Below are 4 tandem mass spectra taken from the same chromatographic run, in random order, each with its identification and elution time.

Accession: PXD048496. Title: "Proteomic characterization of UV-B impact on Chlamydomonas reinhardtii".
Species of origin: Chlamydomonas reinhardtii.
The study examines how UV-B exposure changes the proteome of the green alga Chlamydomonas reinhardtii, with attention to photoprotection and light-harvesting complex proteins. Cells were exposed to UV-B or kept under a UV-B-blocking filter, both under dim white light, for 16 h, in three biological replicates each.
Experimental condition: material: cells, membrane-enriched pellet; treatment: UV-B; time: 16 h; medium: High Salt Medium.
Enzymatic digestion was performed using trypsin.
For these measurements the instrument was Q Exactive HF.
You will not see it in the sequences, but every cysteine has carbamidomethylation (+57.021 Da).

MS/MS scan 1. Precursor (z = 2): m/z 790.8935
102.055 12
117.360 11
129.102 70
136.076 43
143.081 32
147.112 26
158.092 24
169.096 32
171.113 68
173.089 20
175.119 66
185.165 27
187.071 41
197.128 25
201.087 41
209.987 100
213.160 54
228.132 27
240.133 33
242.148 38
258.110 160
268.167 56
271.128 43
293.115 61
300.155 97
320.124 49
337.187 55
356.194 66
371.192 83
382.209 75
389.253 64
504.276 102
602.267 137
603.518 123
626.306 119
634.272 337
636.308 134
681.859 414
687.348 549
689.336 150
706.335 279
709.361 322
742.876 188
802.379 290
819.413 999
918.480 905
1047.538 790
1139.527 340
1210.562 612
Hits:
1. IGEAYEVLSDDNKK (almost certain)
Labelled peaks:
immonium E	102.055
y1-H2O	129.102
immonium Y	136.076
y1	147.112
b2	171.113
int. VL-CO	185.165
int. GE	187.071
int. EA	201.087
int. VL	213.160
int. GEA	258.110
int. YE	293.115
b3	300.155
b4	371.192
y3	389.253
y4	504.276
y6	706.335
y7	819.413
y8	918.480
y9	1047.538
Recorded at 19.1 min

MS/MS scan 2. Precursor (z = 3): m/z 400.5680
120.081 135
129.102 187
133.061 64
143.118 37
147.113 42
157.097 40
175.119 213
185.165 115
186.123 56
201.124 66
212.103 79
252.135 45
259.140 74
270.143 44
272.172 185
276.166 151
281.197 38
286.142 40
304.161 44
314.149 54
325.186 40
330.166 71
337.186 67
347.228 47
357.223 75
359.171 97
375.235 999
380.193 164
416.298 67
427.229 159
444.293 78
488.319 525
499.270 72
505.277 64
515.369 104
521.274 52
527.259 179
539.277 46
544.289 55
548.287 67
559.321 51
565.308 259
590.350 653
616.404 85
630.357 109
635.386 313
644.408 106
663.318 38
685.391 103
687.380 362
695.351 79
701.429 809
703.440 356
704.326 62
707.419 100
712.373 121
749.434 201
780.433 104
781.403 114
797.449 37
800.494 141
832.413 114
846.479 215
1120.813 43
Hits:
1. GKPAPNFIVTR (almost certain)
Labelled peaks:
immonium F	120.081
y1	175.119
b2	186.123
y2-NH3	259.140
y2	276.166
b4-NH3	337.186
y3-H2O	357.223
int. PNF	359.171
y3	375.235
int. PAPN	380.193
y4	488.319
int. PAPNF	527.259
b6-NH3	548.287
b6	565.308
y5	635.386
b7-NH3	695.351
b7	712.373
y6	749.434
y7	846.479
Recorded at 16.2 min

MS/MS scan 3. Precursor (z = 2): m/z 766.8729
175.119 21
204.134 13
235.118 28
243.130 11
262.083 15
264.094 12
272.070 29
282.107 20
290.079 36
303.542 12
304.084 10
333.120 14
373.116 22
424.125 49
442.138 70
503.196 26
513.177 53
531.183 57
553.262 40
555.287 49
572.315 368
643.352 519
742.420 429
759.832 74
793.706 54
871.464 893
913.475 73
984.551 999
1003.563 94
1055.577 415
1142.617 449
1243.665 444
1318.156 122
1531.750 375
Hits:
1. ECTSALEVAPNSVR (almost certain)
Labelled peaks:
y1	175.119
a2	262.083
b2-H2O	272.070
b2	290.079
b3-H2O	373.116
b5-H2O	531.183
y5-NH3	555.287
y5	572.315
y6	643.352
y7	742.420
y8	871.464
y9	984.551
y10	1055.577
y11	1142.617
y12	1243.665
Recorded at 19.1 min

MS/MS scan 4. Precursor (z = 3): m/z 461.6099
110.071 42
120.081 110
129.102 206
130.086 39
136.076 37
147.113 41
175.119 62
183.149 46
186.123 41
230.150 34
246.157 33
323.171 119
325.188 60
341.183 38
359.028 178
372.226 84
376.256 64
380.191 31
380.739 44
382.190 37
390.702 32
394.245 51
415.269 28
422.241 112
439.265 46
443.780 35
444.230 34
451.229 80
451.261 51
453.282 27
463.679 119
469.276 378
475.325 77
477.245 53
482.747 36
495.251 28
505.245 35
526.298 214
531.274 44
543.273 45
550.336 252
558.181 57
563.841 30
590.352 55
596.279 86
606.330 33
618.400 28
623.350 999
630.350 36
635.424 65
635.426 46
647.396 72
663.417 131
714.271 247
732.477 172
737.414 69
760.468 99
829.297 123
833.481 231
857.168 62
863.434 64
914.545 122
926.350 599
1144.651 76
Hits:
1. PPQVKPLPGPPQK (almost certain)
Labelled peaks:
y1-H2O	129.102
y1-NH3	130.086
y1	147.113
b3	323.171
int. PQV	325.188
y3	372.226
int. GPPQ	380.191
b7^2	380.739
a4	394.245
b4	422.241
int. PQVK	453.282
y4	469.276
int. PGPPQ	477.245
y5	526.298
b5	550.336
y6-NH3	606.330
y6	623.350
int. PQVKPL	663.417
a7	732.477
b7	760.468
y8	833.481
b9	914.545
Recorded at 13.3 min